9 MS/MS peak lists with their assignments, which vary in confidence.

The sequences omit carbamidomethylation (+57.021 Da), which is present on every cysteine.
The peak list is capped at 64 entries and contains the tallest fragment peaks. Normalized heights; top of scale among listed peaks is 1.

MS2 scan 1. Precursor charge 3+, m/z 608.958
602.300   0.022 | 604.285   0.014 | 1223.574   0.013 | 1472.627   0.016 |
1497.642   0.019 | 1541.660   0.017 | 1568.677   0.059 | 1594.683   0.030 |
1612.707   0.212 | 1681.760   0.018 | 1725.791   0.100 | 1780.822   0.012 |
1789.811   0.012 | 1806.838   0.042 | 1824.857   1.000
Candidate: VIAALLQTMEDQGNQR with a calcium ion in place of two protons (+37.947 Da); the site is not settled
Posterior probability: 0.40
Competing matches: something else (0.60)
Peaks accounted for: 602.300 y5; 1541.660 y13; 1612.707 y14; 1725.791 y15; 1223.574 b11; 1594.683 y14-H2O; 1824.857 prec

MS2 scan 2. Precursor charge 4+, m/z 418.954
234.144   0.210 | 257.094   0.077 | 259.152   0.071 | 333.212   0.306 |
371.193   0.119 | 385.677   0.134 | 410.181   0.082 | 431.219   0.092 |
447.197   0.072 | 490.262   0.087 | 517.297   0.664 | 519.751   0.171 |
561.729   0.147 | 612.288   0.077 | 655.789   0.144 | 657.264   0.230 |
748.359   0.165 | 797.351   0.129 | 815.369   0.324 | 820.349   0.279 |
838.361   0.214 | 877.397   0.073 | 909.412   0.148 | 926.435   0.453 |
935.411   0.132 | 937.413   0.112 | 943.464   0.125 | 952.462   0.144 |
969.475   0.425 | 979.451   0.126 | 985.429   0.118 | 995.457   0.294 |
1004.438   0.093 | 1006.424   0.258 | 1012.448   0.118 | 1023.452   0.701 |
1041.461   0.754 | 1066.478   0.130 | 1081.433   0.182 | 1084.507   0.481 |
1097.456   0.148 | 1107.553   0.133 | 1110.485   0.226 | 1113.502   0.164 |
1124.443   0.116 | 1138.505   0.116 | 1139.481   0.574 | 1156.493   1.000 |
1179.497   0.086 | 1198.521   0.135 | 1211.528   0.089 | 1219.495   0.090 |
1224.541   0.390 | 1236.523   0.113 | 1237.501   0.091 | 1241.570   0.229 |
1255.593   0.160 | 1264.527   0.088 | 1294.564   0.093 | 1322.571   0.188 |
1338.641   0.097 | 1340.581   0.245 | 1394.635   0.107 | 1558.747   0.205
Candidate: NGFIQSLKDDPSVSK with a potassium ion in place of a proton (+37.956 Da); the site is not settled
Posterior probability: 0.90
Protein's organism: Staphylococcus aureus
Peaks accounted for: 234.144 y2; 333.212 y3; 517.297 y5; 259.152 y5++; 1113.502 y10; 1241.570 y11; 1558.747 y14; 1041.461 b9; 1156.493 b10; 1340.581 b12; 1224.541 y11-NH3; 612.288 y11-H2O++; 1023.452 b9-H2O; 1138.505 b10-H2O; 1139.481 b10-NH3; 1236.523 b11-NH3; 1322.571 b12-H2O; 371.193 internal PSVS

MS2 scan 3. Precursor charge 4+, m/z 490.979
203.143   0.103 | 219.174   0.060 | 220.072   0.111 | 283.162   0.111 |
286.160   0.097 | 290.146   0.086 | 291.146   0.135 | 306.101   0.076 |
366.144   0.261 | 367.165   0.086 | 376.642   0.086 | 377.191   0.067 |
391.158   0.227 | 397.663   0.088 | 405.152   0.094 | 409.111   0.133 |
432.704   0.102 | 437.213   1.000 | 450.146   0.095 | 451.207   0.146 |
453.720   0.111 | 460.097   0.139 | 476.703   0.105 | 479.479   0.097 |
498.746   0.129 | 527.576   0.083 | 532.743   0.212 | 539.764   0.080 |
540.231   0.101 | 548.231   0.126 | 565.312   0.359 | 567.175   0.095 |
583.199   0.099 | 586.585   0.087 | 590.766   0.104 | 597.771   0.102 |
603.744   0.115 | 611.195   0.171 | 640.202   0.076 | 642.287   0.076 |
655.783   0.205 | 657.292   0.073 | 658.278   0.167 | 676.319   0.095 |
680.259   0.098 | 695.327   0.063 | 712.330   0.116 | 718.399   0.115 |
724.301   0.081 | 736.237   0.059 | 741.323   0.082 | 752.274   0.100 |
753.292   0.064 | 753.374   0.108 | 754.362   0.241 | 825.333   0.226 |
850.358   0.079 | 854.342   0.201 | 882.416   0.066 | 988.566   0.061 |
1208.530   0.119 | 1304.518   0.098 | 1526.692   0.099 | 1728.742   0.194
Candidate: TLNDELEIIEGMKFDR, carrying a potassium ion in place of a proton (+37.956 Da) at an undetermined site
Posterior probability: 0.40
Competing matches: something else (0.60)
Peaks accounted for: 290.146 y2; 437.213 y3; 565.312 y4; 283.162 y4++; 753.374 y6; 377.191 y6++; 882.416 y7; 724.301 b6; 1208.530 b10; 432.704 y7-H2O++

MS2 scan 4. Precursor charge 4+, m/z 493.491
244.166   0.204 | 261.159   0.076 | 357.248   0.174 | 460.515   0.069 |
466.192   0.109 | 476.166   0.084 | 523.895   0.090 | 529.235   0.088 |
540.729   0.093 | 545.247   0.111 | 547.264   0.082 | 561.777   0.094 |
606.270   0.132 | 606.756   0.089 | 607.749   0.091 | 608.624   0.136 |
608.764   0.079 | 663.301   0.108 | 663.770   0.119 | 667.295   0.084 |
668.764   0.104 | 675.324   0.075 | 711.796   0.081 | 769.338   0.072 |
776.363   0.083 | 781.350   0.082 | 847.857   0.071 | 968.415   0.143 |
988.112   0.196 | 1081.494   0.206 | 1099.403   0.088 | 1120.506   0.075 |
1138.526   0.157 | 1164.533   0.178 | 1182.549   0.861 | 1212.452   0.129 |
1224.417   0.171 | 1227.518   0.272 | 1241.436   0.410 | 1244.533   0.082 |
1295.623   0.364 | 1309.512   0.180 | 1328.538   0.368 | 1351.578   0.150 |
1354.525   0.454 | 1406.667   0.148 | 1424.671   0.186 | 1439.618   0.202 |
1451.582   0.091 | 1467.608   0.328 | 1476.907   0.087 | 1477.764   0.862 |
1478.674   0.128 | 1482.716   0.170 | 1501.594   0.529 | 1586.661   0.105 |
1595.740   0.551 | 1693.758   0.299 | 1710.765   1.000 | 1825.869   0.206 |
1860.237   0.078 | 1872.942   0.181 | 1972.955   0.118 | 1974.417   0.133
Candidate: FLDGNELTLADCNLLPK, carrying a potassium ion in place of a proton (+37.956 Da) at an undetermined site
Posterior probability: 0.90
Protein's organism: Homo sapiens
Peaks accounted for: 244.166 y2; 357.248 y3; 968.415 y8; 1081.494 y9; 1182.549 y10; 1295.623 y11; 1424.671 y12; 1595.740 y14; 1710.765 y15; 261.159 b2; 1227.518 b11; 1501.594 b13; 1164.533 y10-H2O; 1406.667 y12-H2O; 1693.758 y15-NH3; 529.235 b5-H2O

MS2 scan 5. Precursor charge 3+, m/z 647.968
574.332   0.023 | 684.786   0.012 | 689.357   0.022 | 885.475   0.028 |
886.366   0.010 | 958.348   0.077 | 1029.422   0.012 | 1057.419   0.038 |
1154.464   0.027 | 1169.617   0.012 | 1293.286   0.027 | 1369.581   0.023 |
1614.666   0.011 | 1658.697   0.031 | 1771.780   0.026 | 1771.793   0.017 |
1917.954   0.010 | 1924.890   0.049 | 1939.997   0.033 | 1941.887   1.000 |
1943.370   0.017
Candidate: GLLSDSMTDVPVDTGVAAR with a calcium ion in place of two protons (+37.947 Da); the site is not settled
Posterior probability: 0.40
Competing matches: something else (0.60)
Peaks accounted for: 574.332 y6; 689.357 y7; 885.475 y9; 1658.697 y16; 1771.780 y17; 958.348 b9; 1057.419 b10; 1154.464 b11; 1029.422 a10; 1941.887 prec

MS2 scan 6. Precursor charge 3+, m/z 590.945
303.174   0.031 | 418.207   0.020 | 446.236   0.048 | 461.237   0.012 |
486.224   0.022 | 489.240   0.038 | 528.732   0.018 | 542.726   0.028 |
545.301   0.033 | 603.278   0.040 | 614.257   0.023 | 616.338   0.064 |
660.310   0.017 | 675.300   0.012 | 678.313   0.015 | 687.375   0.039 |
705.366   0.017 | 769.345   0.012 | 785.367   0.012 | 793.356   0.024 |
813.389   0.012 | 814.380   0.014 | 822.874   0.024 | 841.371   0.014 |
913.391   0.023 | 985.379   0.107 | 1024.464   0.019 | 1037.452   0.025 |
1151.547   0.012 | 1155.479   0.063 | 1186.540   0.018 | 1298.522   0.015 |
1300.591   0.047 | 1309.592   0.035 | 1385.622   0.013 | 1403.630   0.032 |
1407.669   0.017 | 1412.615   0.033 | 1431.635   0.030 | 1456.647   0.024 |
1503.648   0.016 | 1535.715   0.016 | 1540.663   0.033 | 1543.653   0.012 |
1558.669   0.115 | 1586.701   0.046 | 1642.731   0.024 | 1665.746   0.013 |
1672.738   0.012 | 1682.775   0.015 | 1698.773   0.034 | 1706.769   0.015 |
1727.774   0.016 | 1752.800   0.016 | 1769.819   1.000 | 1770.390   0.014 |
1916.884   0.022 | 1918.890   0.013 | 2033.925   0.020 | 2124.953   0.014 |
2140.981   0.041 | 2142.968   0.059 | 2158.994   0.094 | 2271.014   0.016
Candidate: VIFLEDDDVAAVVDGR, carrying a calcium ion in place of two protons (+37.947 Da) at an undetermined site
Posterior probability: 0.40
Competing matches: something else (0.60)
Peaks accounted for: 446.236 y4; 545.301 y5; 616.338 y6; 687.375 y7; 1298.522 y12; 1558.669 y14; 985.379 b8; 1155.479 b10; 1540.663 y14-H2O

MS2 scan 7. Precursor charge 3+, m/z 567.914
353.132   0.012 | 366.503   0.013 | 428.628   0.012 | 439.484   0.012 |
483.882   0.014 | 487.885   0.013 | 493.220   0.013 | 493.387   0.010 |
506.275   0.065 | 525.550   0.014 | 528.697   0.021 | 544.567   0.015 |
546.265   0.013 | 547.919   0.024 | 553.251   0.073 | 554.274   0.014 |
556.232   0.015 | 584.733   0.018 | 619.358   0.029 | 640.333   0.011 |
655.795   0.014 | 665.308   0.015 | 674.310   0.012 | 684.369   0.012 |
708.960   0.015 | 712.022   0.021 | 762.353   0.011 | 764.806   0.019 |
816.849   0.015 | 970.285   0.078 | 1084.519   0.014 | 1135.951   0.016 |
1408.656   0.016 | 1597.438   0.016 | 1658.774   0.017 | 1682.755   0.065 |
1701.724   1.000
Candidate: AGDMENAENILTVMR with a calcium ion in place of two protons (+37.947 Da) (unlocalised)
Posterior probability: 0.40
Competing matches: something else (0.60)
Peaks accounted for: 506.275 y4; 619.358 y5; 1084.519 y9; 970.285 b9; 655.795 y11-NH3++; 1701.724 prec

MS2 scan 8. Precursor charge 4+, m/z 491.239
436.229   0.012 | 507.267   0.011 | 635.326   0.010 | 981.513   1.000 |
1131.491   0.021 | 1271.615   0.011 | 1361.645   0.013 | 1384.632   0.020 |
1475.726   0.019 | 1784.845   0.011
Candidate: LAMQEFM[Oxidation]ILPVGAANFR + a calcium ion in place of two protons (+37.947 Da) (site open)
Posterior probability: 0.20
Competing matches: LAM[Oxidation]QEFMILPVGAANFR + a calcium ion in place of two protons (+37.947 Da) (site open) (0.20); something else (0.60)
Peaks accounted for under the best match: 436.229 y3; 507.267 y4; 635.326 y6; 1131.491 b9; 1384.632 b12; 1784.845 y16-CH4SO

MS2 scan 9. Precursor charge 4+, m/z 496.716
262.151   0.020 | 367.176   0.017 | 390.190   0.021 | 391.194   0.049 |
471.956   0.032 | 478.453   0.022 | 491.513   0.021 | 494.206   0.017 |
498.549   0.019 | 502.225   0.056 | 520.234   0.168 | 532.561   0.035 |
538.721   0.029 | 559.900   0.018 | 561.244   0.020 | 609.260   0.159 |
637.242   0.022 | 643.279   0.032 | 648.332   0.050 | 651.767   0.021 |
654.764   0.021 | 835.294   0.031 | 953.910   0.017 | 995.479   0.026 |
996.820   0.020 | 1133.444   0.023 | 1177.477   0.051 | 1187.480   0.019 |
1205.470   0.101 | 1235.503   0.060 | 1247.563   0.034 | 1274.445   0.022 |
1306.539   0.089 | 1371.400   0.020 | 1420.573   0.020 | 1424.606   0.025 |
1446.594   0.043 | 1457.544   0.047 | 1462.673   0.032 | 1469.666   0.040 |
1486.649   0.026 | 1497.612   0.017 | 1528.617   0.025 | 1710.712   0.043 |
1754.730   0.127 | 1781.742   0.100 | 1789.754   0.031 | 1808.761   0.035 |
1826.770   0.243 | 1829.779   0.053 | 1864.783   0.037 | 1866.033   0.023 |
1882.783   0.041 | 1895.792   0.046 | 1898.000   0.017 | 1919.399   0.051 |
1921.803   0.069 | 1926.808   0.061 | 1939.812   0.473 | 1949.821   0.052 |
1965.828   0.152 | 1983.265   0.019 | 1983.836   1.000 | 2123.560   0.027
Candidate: GTADVTHDLQEMKEESR with a calcium ion in place of two protons (+37.947 Da) (unlocalised)
Posterior probability: 0.90
Protein's organism: Homo sapiens
Peaks accounted for: 262.151 y2; 391.194 y3; 520.234 y4; 648.332 y5; 390.190 y6++; 651.767 y10++; 1754.730 y14; 609.260 y15+++; 1926.808 y16; 835.294 b8; 538.721 b10++; 1205.470 b11; 502.225 y4-H2O; 1808.761 y15-NH3; 1187.480 b11-H2O; 1446.594 b13-H2O; 1177.477 a11; 1983.836 prec

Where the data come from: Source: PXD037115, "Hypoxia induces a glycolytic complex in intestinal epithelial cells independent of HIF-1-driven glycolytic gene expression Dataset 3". Sample source (organism): Homo sapiens. Digested with trypsin. What were the spectra measured on? Q Exactive. Processing: isotope clusters collapsed and converted to charge 1; other peaks left as measured.